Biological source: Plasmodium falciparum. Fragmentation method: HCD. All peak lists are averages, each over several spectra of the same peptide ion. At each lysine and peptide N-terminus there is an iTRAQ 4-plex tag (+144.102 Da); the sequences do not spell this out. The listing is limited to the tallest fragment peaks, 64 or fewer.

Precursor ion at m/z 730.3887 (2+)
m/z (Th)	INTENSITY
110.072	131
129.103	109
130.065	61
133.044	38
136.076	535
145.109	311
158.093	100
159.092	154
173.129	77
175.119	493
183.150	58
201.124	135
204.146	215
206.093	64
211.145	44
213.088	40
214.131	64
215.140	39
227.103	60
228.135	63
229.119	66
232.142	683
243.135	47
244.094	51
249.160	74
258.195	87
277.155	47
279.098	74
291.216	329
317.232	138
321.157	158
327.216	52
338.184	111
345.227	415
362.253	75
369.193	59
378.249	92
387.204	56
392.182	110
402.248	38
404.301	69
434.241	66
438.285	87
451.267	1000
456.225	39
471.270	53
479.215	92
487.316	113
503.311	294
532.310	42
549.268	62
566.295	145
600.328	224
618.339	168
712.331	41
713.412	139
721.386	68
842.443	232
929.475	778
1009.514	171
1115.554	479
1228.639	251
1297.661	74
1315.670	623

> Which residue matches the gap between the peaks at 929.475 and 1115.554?
The spacing comes out at 186.079. That corresponds to tryptophan (W), residue mass 186.079.

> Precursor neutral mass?
The neutral mass is 1458.763 Da, from (m/z − 1.00728) × 2.

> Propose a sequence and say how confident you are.
1. SLWSLYDLYR [99%]

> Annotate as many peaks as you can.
{"136.08": "imm. Y", "145.11": "intact tag", "158.09": "y1-NH3", "159.09": "imm. W", "173.13": "int(SL-CO)", "175.12": "y1", "201.12": "int(SL)", "204.15": "a1", "229.12": "int(DL)", "232.14": "b1", "249.16": "int(LY-CO)", "277.16": "int(LY)", "279.10": "int(YD)", "317.23": "a2", "321.16": "y2-NH3", "327.22": "b2-H2O", "338.18": "y2", "345.23": "b2", "369.19": "int(LWS-H2O)", "387.20": "int(LWS)", "392.18": "int(LYD)", "434.24": "y3-NH3", "451.27": "y3", "479.22": "int(SLYD)", "503.31": "a3", "549.27": "y4-NH3", "566.30": "y4", "600.33": "b4-H2O", "618.34": "b4", "712.33": "y5-NH3", "713.41": "b5-H2O", "721.39": "prec-H2O²⁺", "842.44": "y6", "929.48": "y7", "1009.51": "b7", "1115.55": "y8", "1228.64": "y9"}

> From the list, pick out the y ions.
y1, y2, y3, y4, y6, y7, y8 and y9.